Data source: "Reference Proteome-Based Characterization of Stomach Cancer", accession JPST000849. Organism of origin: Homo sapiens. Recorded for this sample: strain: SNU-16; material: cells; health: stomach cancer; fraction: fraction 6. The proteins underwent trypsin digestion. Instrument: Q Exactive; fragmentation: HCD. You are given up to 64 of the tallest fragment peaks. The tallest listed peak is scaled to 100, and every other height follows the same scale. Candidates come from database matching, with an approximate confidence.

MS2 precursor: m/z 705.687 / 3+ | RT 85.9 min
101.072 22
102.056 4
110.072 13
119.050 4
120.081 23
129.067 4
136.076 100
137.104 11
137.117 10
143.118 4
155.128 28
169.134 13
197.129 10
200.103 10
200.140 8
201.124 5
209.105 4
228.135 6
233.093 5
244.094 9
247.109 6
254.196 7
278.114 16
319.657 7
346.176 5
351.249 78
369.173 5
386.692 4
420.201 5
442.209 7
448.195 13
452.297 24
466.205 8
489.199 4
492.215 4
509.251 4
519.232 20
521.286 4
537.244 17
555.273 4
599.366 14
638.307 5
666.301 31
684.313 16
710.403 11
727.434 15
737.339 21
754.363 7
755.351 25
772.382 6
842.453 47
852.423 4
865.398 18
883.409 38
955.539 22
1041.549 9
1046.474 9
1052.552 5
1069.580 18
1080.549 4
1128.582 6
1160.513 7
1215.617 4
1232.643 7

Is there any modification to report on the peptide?
Yes, it has a heavy SILAC label on K19.

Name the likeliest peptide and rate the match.
1. EGAAHAFAQYNLDQFTPVK[Label:13C(6)15N(2)] (prob. 99%)

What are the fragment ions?
- Imm-Q, 101.07
- a1, 102.06
- Imm-H, 110.07
- Imm-F, 120.08
- internal-GA, 129.07
- Imm-Y, 136.08
- y1-H2O, 137.12
- y1, 155.13
- internal-PV-CO, 169.13
- internal-PV, 197.13
- internal-AQ, 200.10
- internal-NL-CO, 200.14
- internal-AH, 209.11
- internal-NL, 228.14
- internal-DQ, 244.09
- y2, 254.20
- internal-YN, 278.11
- internal-FTP, 346.18
- y3, 351.25
- b8-H2O^2, 369.17
- b9^2, 442.21
- b5-H2O, 448.20
- y4, 452.30
- b5, 466.21
- a6, 509.25
- b6-H2O, 519.23
- b6, 537.24
- y5, 599.37
- b7-H2O, 666.30
- b7, 684.31
- y6-NH3, 710.40
- b8-H2O, 737.34
- b8, 755.35
- y7, 842.45
- b9-H2O, 865.40
- b9, 883.41
- y8, 955.54
- b10, 1046.47
- y9-NH3, 1052.55
- y9, 1069.58
- b11, 1160.51
- y10-NH3, 1215.62
- y10, 1232.64

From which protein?
F-actin-capping protein subunit alpha-2 (CAPZA2, P47755), residues 48 to 66.

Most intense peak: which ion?
The ion Imm-Y gives the peak at m/z 136.076; it corresponds to the immonium ion of tyrosine.